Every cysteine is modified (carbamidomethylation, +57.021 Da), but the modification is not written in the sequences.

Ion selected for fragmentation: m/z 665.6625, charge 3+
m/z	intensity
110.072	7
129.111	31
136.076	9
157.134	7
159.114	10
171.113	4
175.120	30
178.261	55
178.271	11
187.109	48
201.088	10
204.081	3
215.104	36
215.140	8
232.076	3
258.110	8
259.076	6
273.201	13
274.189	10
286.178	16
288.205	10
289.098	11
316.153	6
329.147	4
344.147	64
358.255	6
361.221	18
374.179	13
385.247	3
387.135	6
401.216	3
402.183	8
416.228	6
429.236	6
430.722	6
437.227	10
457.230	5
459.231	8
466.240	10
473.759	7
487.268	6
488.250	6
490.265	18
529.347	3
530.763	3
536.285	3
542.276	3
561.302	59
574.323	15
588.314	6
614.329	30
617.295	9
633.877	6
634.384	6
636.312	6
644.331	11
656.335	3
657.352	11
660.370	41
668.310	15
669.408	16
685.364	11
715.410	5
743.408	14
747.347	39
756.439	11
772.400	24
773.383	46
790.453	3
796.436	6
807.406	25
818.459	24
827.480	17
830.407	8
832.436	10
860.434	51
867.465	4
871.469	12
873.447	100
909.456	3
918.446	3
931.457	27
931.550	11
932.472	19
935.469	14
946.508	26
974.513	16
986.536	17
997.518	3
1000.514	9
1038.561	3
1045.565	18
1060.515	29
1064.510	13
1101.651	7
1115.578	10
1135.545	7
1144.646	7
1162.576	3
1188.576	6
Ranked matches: {"RISEM[Oxidation]GGLAEQM[Oxidation]VAESVR": "99%"}
Chemical formula: C80H139N25O30S2
Calculated monoisotopic mass: 1993.9561 Da
Precursor mass error: +4.8 ppm
Backbone bonds with an ion: 11 of 17
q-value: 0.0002
Source protein: Phosphate-specific transport system accessory protein PhoU (phoU, Q2KCV4)
Location: 20-37
Protein's organism: Rhizobium etli
Fragment annotation:
y1	175.120
y2	274.189
int ESV	316.153
int AEQ	329.147
y3	361.221
b7++	374.179
b8++	430.722
b9-H2O++	457.230
y8-H2O++	459.231
b9++	466.240
y4	490.265
b10++	530.763
y5	561.302
y12-H2O++	644.331
y6	660.370
b12++	668.310
y7-CH4SO	743.408
b7	747.347
b8-CH4SO	796.436
y7	807.406
a8	832.436
b8	860.434
y8-CH4SO	871.469
y8-NH3	918.446
y8	935.469
y9-CH4SO	1000.514
b10	1060.515
y9	1064.510
y10	1135.545
b11	1188.576

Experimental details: The sample was obtained from Rhizobium etli CFN 42. Sample details: strain: CFN42; material: bacteroids from root nodules; setting: symbiosis with Phaseolus vulgaris; time: 18 days post-inoculation. The enzyme used for digestion was trypsin. Acquisition: HCD on LTQ.